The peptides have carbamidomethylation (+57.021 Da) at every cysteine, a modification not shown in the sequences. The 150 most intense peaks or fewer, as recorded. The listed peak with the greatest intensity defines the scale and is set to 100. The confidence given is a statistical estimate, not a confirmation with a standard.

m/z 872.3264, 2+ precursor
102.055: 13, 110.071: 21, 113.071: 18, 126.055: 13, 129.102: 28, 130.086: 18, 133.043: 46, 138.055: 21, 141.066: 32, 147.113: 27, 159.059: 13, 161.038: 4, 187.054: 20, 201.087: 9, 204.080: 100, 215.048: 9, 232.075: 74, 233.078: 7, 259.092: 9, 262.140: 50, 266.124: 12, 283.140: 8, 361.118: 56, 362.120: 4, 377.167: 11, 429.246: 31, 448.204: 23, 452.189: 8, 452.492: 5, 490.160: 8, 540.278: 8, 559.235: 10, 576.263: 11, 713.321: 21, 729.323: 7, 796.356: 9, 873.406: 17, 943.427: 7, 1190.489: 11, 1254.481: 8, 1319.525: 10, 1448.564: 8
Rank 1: CAEESCFM[+15.9949]HQADDK 99%
Formula: C68H102N20O28S3 | Calculated mass: 1742.6335 Da | Mass error: +2.7 ppm | Cleavages seen: 9 of 13 | Protein match: Complement C3 (C3, A0A9L0RG95) | Protein positions: 1586-1599 | Species: Equus caballus | Measured neutral mass: 1742.638 Da
Assigned peaks:
ion	m/z
y1	147.113
y2	262.140
y3	377.167
y4	448.204
y5	576.263
y6	713.321
y10	1254.481
b2	232.075
b3	361.118
b4	490.160
y1-H2O	129.102
y1-NH3	130.086
y5-NH3	559.235
y7-CH4SO	796.356
y8-CH4SO	943.427
y10-CH4SO	1190.489
y11-CH4SO	1319.525
a1	133.043
a2	204.080
AE internal	201.087
EE internal	259.092
HQ internal	266.124
HQAD internal	452.189
Imm-E	102.055
Imm-H	110.071
b2 M+1	233.078
b3 M+1	362.120

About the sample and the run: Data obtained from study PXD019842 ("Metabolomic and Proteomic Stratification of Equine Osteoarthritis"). The analysed material came from Equus caballus. Conditions of this sample: material: synovial fluid; extract: ProteoMiner depleted. Proteins were proteolysed with trypsin. Spectra were acquired on Q Exactive.